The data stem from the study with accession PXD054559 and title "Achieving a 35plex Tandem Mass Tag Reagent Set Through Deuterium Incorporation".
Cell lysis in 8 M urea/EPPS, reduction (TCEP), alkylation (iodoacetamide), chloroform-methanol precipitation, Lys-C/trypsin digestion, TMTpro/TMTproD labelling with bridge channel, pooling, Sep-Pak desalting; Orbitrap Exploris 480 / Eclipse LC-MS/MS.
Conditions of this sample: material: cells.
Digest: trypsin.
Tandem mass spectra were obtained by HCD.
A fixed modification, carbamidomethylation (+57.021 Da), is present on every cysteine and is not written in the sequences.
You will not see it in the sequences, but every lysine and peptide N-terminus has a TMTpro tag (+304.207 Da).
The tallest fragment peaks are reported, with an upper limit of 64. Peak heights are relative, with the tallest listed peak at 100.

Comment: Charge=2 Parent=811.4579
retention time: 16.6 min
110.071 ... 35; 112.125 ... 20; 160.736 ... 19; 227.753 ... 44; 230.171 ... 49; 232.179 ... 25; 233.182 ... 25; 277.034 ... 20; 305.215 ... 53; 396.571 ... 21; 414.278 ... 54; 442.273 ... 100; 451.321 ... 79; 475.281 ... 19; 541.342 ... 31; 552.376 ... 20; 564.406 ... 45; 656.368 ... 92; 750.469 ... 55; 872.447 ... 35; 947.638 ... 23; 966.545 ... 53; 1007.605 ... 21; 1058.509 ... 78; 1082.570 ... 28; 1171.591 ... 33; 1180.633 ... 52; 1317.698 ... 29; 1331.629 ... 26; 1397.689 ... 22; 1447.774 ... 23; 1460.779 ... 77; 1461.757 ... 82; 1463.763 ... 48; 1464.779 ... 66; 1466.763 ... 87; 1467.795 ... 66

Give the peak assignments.
y1 +K 451.321, y2 +I 564.406, y4 +GE 750.469, y6 +SE 966.545, y8 +VD 1180.633, b1 +H 442.273, b2 +V 541.342, b3 +D 656.368, b5 +SE 872.447, b7 +GE 1058.509, b8 +I 1171.591, a1 414.278, imm. H 110.071, tag ion 305.215

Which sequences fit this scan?
HVDSEGEIK, probability 0.99

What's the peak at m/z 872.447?
m/z: 872.447 | Ion: b5 | Description: the first 5 residues (HVDSE), charge 1+

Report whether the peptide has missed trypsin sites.
None present.

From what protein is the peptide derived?
Biotin--protein ligase (HLCS, P50747), residues 406 to 414.